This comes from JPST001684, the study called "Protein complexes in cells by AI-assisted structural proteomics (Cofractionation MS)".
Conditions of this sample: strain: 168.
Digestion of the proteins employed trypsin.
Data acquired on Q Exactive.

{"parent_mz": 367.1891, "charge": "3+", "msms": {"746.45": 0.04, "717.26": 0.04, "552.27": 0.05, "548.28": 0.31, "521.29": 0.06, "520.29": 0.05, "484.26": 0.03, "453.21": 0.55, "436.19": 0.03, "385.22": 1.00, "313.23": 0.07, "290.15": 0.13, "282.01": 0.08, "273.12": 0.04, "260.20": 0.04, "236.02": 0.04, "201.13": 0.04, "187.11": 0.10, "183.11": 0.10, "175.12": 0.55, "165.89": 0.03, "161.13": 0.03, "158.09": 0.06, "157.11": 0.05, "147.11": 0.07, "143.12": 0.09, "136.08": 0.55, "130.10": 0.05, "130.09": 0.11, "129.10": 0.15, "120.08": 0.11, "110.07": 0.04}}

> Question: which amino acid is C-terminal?
Arginine, i.e. R.

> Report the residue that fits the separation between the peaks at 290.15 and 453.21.
gap=163.06; residue=tyrosine (Y); residue mass=163.06

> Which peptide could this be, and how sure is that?
- RLDYVYDR	near certain

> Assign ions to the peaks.
136.08: immonium Y | 157.11: y1-H2O | 158.09: y1-NH3 | 175.12: y1 | 273.12: y2-NH3 | 290.15: y2 | 385.22: b3 | 436.19: y3-NH3 | 453.21: y3 | 520.29: a4 | 548.28: b4 | 552.27: y4

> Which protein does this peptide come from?
Probable N-acetyl-LL-diaminopimelate aminotransferase (dapX, P16524), residues 293 to 300.